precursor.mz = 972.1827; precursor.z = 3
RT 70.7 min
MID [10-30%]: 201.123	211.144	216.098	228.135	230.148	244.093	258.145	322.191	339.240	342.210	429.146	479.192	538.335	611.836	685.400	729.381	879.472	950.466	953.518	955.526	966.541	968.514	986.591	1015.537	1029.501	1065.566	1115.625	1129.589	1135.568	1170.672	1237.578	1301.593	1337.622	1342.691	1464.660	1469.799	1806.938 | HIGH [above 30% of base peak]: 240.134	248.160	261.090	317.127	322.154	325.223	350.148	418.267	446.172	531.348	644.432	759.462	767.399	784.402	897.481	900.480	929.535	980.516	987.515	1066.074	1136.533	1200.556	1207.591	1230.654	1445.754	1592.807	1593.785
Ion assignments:
ion	m/z
y(2)	248.160
y(4)	418.267
y(5)	531.348
y(6)	644.432
y(7)	759.462
y(9)	986.591
y(10)	1115.625
y(11)	1230.654
y(13)	1445.754
y(14)	1592.807
y(19)(2+)	1065.566
b(3)	317.127
b(4)	446.172
b(7)	784.402
b(9)	980.516
b(11)(2+)	611.836
b(20)(2+)	1135.568
y(2)-H2O	230.148
y(4)-NH3(2+)	201.123
b(4)-NH3	429.146
int PI	211.144
int SQ	216.098
int NI	228.135
int EK-H2O	240.134
int QD	244.093
int EK	258.145
int ME	261.090
int PVK	325.223
int KPI	339.240
int PVKNV	538.335
int PVKNVF	685.400
y(19)(2+) 13C	1066.074
Proposed sequence: ANMEKPIPVKNVFSQDENIDIIGITK at M+1
Confidence: favoured
Alternatives: ANMEKPIPVKN(deam)VFSQDENIDIIGITK - outside chance
Species: Dreissena polymorpha; Neutral mass: 2913.526 Da (M+1 peak)

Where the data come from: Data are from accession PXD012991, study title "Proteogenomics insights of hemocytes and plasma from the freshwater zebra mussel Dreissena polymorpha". The sample was sourced from Dreissena polymorpha. enzyme=trypsin. The measurements were made on Q Exactive.